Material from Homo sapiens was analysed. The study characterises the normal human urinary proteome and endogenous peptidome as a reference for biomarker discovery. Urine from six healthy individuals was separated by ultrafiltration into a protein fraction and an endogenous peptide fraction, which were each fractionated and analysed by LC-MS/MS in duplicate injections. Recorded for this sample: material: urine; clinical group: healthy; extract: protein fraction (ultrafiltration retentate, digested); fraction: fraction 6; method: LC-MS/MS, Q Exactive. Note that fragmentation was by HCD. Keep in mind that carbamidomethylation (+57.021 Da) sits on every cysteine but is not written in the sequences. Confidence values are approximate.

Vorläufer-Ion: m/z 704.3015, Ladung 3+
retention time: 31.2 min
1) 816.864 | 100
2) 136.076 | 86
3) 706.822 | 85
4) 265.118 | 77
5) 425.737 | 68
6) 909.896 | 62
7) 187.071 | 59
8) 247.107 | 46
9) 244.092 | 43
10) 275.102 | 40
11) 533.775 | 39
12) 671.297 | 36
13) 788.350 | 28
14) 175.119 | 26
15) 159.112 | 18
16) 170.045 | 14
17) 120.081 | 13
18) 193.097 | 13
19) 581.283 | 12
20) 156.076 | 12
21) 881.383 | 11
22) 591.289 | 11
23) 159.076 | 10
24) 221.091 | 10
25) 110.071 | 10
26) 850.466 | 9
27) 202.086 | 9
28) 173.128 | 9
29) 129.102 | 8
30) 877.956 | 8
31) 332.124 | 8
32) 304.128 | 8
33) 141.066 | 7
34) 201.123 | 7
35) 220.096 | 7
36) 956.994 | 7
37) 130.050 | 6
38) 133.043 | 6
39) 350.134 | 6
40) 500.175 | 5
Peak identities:
  175.119 y1 +R
  581.283 y4 +GWY
  850.466 y6 +LR
  425.737 y6++
  533.775 y8++ +TD
  591.289 y9++ +D
  671.297 y10++ +C
  706.822 y11++ +A
  788.350 y12++ +Y
  816.864 y13++ +G
  881.383 y14++ +E
  909.896 y15++ +G
  350.134 b3 +EYG
  275.102 b2-H2O
  332.124 b3-H2O
  265.118 a2
  159.076 internal GE-CO
  187.071 internal GE
  193.097 internal YG-CO
  221.091 internal YG
  244.092 internal GEG
  133.043 Imm-C(cam)
  136.076 Imm-Y
Proposed sequence: EYGEGYACDTDLRGWYR (prob. 0.99)
Mods: only the fixed ones | Mass error: -1.1 ppm | Backbone bonds with an ion: 11 of 16 | Measured neutral mass: 2109.883 Da